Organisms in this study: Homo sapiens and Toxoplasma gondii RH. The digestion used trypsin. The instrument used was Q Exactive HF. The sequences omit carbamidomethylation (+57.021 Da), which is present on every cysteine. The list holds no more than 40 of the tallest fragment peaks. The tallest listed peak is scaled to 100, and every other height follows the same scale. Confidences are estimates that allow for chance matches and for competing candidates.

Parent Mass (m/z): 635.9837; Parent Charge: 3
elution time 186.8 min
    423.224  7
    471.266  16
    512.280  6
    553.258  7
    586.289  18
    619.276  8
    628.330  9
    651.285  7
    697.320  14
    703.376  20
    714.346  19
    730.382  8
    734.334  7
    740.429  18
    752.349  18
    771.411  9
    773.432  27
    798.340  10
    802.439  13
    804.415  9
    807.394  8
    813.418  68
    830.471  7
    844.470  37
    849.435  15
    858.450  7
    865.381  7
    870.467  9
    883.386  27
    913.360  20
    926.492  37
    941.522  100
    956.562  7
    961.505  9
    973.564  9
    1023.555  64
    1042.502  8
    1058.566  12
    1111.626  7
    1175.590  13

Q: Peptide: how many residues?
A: A total of 15 residues.

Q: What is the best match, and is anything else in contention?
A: TYKEETMPIVQYFEK
Estimated confidence: 0.99

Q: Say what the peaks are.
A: {"y3+": 423.224, "y8++": 512.280, "y4+": 586.289, "y10++": 628.330, "y5-NH3+": 697.320, "y5+": 714.346, "b6-H2O+": 734.334, "b6+": 752.349, "y6+": 813.418, "b7-H2O+": 865.381, "b7+": 883.386, "y7+": 926.492, "y8+": 1023.555}

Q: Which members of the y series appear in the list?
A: y3, y4, y5, y6, y7, y8 and y10.

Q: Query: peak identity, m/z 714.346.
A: The annotation at m/z 714.346 is y5+, which stands for the last 5 residues (QYFEK), charge 1+.

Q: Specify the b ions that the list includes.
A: b6 and b7.

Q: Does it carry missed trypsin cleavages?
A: 1 altogether: after K3.